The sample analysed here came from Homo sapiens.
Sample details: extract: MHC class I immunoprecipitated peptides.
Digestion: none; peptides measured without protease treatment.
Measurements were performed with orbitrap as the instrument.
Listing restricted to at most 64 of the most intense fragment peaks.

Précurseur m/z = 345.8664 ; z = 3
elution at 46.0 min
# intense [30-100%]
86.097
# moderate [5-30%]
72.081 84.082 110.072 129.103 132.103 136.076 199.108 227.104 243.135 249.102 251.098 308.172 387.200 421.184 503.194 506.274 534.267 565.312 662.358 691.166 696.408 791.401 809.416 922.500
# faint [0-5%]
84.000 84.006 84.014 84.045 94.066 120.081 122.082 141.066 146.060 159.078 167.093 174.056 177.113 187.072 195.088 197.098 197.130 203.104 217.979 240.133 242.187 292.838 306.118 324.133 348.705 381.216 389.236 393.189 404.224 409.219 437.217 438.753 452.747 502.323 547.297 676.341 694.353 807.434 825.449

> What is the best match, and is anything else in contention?
LPEGHLKEL, confident

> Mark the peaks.
84.045	imm E-H2O
84.082	imm K-NH3
86.097	imm L/I
110.072	imm H
132.103	y1
159.078	internal EG-CO
167.093	internal GH-CO
187.072	internal EG
195.088	internal GH
199.108	internal PE-CO
227.104	internal PE
242.187	internal LK
243.135	y2-H2O
306.118	internal EGH-H2O
308.172	y8 3+
324.133	internal EGH
348.705	y6 2+
389.236	y3
404.224	y7-H2O 2+
421.184	internal PEGH
437.217	internal EGHL
452.747	b8 2+
502.323	y4
506.274	a5
534.267	b5
662.358	internal PEGHLK
696.408	y6
807.434	y7-H2O
825.449	y7
922.500	y8